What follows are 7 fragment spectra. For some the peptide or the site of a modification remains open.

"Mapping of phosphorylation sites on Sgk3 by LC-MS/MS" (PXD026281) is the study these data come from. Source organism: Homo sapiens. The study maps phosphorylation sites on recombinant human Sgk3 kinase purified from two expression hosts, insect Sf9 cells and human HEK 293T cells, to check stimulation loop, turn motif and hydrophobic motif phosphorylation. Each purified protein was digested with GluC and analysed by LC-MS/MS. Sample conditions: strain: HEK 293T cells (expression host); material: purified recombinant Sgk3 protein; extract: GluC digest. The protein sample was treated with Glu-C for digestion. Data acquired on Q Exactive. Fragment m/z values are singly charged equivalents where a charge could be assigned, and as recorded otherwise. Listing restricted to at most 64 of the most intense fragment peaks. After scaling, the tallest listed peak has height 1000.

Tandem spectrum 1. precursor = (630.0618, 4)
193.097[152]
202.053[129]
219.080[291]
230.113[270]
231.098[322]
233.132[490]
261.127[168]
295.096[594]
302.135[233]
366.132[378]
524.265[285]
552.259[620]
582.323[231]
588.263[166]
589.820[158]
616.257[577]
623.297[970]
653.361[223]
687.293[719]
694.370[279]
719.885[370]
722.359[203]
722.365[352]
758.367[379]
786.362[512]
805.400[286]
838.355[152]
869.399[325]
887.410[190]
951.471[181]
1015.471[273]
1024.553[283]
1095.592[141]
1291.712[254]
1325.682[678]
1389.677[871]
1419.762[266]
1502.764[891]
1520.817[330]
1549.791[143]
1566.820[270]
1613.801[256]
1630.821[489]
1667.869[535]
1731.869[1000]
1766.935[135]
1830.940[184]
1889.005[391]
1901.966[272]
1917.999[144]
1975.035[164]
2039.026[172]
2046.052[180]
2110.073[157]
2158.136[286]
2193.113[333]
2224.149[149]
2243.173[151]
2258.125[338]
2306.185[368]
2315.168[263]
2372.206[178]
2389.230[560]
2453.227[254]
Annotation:
y2-CH4SO	231.098
y2	295.096
y3-CH4SO	302.135
y3	366.132
b14+++	524.265
internal-PGKEAV	582.323
a5	588.263
b5	616.257
b6	687.293
y21+++	758.367
b7	786.362
b8-H2O	869.399
b8	887.410
b9	1015.471
y13-CH4SO	1325.682
y13	1389.677
y14	1502.764
y15-CH4SO	1566.820
y15-NH3	1613.801
y15	1630.821
y16-CH4SO	1667.869
y16	1731.869
y17-CH4SO	1766.935
y17	1830.940
y18	1901.966
y19-CH4SO	1975.035
y19	2039.026
y20	2110.073
b22-CH4SO	2306.185
What it could be:
  MLM[Dioxidation]AHAVTQLANRTPGKEAVAM[Oxidation]E (uncertain, 60%)
  M[Dioxidation]LMAHAVTQLANRTPGKEAVAM[Oxidation]E (outside chance, 25%)
Localization is not certain.

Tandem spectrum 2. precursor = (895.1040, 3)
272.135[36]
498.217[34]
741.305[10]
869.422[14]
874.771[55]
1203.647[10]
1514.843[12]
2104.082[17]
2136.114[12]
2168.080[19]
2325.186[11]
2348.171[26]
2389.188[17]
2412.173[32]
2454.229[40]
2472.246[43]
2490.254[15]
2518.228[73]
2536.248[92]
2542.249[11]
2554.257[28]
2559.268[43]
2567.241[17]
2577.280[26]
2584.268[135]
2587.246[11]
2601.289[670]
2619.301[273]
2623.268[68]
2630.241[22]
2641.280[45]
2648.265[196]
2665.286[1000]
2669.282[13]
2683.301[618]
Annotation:
b2	272.135
y4	498.217
y6	741.305
b17-H2O	2168.080
y19-CH4SO	2348.171
y19	2412.173
b20-CH4SO	2472.246
b20-H2O	2518.228
b20	2536.248
parent	2683.301
What it could be:
  RDRRIYANM[Oxidation]FKKFAEQDAKEE + a sodium ion in place of a proton (+21.982 Da) (site open) (uncertain, 40%)

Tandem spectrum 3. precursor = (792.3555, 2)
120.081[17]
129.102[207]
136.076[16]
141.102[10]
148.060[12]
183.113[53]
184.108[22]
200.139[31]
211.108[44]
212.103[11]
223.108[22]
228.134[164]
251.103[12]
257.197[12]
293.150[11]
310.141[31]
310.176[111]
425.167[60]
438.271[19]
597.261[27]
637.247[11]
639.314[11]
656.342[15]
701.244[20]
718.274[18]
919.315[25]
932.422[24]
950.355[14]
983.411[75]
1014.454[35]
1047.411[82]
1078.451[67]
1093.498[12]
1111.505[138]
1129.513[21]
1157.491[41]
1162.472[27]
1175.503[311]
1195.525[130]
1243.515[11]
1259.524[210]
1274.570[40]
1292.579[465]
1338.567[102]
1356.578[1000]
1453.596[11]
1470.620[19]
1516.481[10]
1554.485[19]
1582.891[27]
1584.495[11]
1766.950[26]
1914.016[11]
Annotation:
Imm-Y	136.076
internal-NP-CO	184.108
a2	200.139
b2-NH3	211.108
internal-NP	212.103
b2	228.134
internal-KK	257.197
y2-NH3	293.150
internal-PPD	310.141
y2	310.176
internal-PPDD	425.167
y3	438.271
y4-NH3	639.314
y4	656.342
internal-PPDDM[Oxidation]E	701.244
y6	932.422
y8	1162.472
y9-CH4SO	1195.525
y9	1259.524
y10-CH4SO	1292.579
y10-H2O	1338.567
y10	1356.578
y11-NH3	1453.596
y11	1470.620
What it could be:
  INPPDDM[Oxidation]EW[Dioxidation]KKY (probable, 90%)
Share of listed intensity explained: 65%
Bonds covered: 8 of 11

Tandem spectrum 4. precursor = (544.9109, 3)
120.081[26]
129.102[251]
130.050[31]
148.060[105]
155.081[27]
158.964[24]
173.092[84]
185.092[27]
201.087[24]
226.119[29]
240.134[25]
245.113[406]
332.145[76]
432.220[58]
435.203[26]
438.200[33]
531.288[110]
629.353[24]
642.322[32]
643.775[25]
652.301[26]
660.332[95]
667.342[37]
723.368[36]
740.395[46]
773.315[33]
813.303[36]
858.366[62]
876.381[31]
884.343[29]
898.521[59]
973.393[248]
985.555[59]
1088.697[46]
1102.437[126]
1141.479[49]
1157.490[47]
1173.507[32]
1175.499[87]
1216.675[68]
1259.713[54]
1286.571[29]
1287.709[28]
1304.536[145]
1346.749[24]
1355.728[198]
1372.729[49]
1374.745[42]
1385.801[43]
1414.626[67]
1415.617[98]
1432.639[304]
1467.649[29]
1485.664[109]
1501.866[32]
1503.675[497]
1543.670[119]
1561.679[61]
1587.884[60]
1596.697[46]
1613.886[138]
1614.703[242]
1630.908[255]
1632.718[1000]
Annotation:
y1-H2O	130.050
y1	148.060
a2	173.092
b2	201.087
y3	432.220
y4	531.288
y5-H2O	642.322
y10-H2O++	643.775
y5	660.332
b7	858.366
b8	973.393
b9	1102.437
y9	1141.479
y10	1304.536
y11-H2O	1414.626
y11-NH3	1415.617
y11	1432.639
b12-H2O	1467.649
b12	1485.664
y12-H2O	1543.670
y12	1561.679
parent	1632.718
What it could be:
  AEKYKAEDEVQRE with a calcium ion in place of two protons (+37.947 Da) (unlocalised) (probable, 90%)

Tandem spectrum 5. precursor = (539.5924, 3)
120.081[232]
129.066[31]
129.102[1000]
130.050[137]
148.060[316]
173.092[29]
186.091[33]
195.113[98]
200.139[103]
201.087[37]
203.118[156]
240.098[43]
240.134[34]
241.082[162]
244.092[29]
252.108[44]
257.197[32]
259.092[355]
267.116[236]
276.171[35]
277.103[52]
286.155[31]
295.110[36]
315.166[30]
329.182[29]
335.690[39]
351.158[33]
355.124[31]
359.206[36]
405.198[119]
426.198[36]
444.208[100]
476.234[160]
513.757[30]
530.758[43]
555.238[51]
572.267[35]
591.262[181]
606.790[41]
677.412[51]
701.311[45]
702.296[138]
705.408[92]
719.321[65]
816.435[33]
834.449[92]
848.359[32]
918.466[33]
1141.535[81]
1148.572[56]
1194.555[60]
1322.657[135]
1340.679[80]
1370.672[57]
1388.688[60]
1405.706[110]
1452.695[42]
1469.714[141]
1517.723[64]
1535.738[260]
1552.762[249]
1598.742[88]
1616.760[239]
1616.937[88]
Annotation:
Imm-F	120.081
y1-H2O	130.050
y1	148.060
internal-AE-CO	173.092
internal-AK	200.139
internal-AE	201.087
internal-QD	244.092
internal-KK	257.197
y2-H2O	259.092
a2	267.116
internal-FK	276.171
y2	277.103
b2	295.110
internal-DAK	315.166
internal-AKE	329.182
y6-H2O++	351.158
b3-CH4SO	359.206
y3	405.198
internal-DAKE	444.208
y4	476.234
b8++	513.757
y5	591.262
b10++	606.790
y6-H2O	701.311
y6-NH3	702.296
b6-CH4SO	705.408
y6	719.321
b7-CH4SO	834.449
y7	848.359
b9	1141.535
b10-CH4SO	1148.572
y10	1194.555
y11	1322.657
b12-CH4SO	1405.706
b12-NH3	1452.695
b12	1469.714
parent	1616.760
What it could be:
  M[Oxidation]FKKFAEQDAKEE (secure, 99%)
Share of listed intensity explained: 56%
Bonds covered: 9 of 12

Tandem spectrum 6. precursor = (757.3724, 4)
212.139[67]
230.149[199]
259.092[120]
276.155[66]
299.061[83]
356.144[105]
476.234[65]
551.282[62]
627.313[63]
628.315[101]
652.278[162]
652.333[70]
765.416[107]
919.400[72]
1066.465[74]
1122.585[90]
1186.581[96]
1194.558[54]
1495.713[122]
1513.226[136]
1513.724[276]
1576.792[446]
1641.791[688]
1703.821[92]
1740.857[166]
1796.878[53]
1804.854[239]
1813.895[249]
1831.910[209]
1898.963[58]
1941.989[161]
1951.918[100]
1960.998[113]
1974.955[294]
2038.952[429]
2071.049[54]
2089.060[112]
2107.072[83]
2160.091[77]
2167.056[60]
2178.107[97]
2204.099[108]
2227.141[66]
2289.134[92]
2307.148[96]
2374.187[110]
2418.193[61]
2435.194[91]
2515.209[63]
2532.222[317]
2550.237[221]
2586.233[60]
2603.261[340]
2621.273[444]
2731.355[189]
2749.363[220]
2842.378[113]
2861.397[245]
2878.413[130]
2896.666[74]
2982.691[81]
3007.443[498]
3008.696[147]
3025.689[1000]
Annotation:
y2-H2O	259.092
y4	476.234
b5	652.278
y8	919.400
y9	1066.465
y10	1194.558
parent++	1513.226
parent++ isotope	1513.724
b13	1703.821
b14-H2O	1813.895
b14	1831.910
b15-H2O	1941.989
b16-H2O	2089.060
b16	2107.072
b17-H2O	2160.091
b17	2178.107
b18-H2O	2289.134
b18	2307.148
y19	2374.187
b19-NH3	2418.193
b19	2435.194
b20-H2O	2532.222
b20	2550.237
b21-H2O	2603.261
b21	2621.273
b22-H2O	2731.355
b22	2749.363
b23-NH3	2861.397
b23	2878.413
What it could be:
  HNERDRRIYANMFKKFAEQDAKEE picked at isotope +1 (secure, 99%)
Share of listed intensity explained: 43%
Bonds covered: 12 of 23

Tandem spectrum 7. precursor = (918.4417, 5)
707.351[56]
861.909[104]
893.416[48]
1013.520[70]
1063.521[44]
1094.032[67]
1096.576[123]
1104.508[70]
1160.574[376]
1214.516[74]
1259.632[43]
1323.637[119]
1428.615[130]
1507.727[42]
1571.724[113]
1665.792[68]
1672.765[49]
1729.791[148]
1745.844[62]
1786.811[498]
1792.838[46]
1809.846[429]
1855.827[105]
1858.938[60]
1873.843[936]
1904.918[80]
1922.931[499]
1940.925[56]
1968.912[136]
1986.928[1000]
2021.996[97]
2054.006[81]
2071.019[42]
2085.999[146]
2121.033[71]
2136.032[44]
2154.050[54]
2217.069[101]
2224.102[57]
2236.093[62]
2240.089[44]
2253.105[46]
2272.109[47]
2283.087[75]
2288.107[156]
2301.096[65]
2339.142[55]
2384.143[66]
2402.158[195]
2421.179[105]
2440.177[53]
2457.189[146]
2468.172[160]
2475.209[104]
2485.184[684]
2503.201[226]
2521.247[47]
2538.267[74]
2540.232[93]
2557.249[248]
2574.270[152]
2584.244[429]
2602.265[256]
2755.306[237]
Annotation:
y20++	1094.032
b10	1214.516
b12	1428.615
y13	1571.724
y14	1672.765
y15	1729.791
y16	1786.811
y17-H2O	1855.827
y17	1873.843
b16	1940.925
y18-H2O	1968.912
y18	1986.928
b17	2054.006
y19	2085.999
b18	2217.069
b19-CH4SO	2224.102
y21-H2O	2283.087
b19	2288.107
y21	2301.096
b20-H2O	2384.143
b20	2402.158
a21	2475.209
b21-H2O	2485.184
b21	2503.201
b22-CH4SO	2538.267
a22	2574.270
b22-H2O	2584.244
b22	2602.265
What it could be:
  TTFNSIM[Oxidation]KC[Carbamidomethyl]DVDIRKDLYANTVLSGGTTM[Dioxidation]YPGIADRMQKE (outside chance, 20%)
  TTFNSIM[Oxidation]KC[Carbamidomethyl]DVDIRKDLYANTVLSGGTTMYPGIADRM[Dioxidation]QKE (outside chance, 15%)
Localization is not certain.